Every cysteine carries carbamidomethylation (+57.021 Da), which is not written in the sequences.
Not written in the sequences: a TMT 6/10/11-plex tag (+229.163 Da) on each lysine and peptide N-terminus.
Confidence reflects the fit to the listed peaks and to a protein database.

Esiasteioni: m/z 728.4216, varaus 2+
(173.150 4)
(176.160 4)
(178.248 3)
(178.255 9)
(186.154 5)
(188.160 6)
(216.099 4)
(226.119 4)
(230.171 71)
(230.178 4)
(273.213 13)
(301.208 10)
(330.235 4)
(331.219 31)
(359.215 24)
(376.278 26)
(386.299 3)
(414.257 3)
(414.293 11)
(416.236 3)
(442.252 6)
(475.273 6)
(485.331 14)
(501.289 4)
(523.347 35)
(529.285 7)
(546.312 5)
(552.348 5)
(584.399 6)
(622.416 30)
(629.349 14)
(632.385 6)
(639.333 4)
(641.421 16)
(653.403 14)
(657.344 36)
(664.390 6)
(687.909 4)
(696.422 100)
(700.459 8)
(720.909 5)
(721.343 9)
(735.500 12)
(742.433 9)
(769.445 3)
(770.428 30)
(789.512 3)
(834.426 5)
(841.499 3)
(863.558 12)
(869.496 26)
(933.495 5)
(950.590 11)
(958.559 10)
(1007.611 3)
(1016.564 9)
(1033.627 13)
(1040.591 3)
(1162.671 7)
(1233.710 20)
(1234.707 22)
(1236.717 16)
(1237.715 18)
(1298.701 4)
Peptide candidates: {"EM(ox)SQIVFK": "99%"}
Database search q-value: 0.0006
Protein: Nitroreductase (Dhaf_0372, B8G1R6)
Residues: 163-170
Protein's organism: Desulfitobacterium hafniense
Measured neutral mass: 1454.829 Da
Ions assigned: y1 at 376.278; y2 at 523.347; y3 at 622.416; y4 at 735.500; y5 at 863.558; y6 at 950.590; b1 at 359.215; b4 at 721.343; b5 at 834.426; b6 at 933.495; y7-CH4SO at 1033.627; b2-CH4SO at 442.252; b3-CH4SO at 529.285; b4-CH4SO at 657.344; b5-CH4SO at 770.428; b6-CH4SO at 869.496; b7-CH4SO at 1016.564; a1 at 331.219; precursor-CH4SO++ at 696.422; intact tag at 230.171

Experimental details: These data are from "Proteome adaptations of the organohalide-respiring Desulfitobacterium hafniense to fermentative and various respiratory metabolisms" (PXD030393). Sample origin: Desulfitobacterium hafniense DCB-2. Protease for the digest: trypsin. Measured on Orbitrap Fusion Lumos (HCD).